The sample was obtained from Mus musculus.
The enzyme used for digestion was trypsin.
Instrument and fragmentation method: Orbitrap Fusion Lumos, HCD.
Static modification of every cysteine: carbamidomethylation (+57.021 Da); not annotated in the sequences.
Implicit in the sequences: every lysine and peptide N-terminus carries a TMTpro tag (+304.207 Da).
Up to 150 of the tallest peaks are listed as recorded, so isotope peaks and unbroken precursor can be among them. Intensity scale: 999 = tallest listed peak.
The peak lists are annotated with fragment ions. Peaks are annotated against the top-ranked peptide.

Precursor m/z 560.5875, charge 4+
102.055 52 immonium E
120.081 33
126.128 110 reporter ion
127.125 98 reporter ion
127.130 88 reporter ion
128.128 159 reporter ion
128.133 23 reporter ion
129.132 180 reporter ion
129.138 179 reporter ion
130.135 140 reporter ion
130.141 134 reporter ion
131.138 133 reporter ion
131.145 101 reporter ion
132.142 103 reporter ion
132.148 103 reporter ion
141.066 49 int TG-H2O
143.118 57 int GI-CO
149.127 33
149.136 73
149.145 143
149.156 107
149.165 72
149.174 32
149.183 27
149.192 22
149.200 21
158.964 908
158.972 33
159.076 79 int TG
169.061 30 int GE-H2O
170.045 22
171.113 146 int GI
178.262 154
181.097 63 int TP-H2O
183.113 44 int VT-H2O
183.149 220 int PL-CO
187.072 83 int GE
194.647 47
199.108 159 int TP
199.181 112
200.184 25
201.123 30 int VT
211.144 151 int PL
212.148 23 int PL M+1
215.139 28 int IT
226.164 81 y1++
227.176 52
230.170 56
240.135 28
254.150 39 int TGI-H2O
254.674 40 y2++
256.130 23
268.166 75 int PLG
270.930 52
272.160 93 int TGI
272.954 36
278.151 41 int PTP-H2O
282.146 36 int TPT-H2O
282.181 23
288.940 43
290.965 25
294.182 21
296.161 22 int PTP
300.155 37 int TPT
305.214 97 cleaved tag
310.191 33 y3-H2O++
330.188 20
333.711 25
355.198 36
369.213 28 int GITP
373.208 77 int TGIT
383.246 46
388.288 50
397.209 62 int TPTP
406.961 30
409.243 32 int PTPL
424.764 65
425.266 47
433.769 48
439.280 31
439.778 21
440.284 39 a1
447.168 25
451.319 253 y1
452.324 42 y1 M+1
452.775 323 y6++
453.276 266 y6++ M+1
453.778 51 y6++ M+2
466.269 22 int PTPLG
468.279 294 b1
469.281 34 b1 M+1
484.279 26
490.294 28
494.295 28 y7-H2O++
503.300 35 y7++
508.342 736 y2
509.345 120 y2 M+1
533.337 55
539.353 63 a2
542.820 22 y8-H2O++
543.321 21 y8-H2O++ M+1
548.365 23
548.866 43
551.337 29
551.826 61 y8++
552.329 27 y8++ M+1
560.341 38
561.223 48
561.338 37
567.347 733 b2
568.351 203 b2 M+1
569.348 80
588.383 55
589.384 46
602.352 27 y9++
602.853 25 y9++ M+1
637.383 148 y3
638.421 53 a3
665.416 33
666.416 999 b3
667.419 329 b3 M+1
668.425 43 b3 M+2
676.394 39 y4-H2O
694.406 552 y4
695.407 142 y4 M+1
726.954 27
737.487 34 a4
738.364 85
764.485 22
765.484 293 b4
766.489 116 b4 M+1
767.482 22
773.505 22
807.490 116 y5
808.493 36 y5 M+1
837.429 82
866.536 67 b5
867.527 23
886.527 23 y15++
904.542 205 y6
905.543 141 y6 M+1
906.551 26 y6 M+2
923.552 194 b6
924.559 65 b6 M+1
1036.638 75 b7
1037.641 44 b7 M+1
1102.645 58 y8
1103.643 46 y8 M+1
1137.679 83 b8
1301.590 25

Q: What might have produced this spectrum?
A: YVVVTGITPTPLGEGK
Match confidence: firm

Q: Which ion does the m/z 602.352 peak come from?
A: m/z 602.352, ion y9++, the last 9 residues (TPTPLGEGK), charge 2+.

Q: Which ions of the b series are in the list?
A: b1, b2, b3, b4, b5, b6, b7 and b8.

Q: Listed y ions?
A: y1, y2, y3, y4, y5, y6, y7, y8, y9 and y15.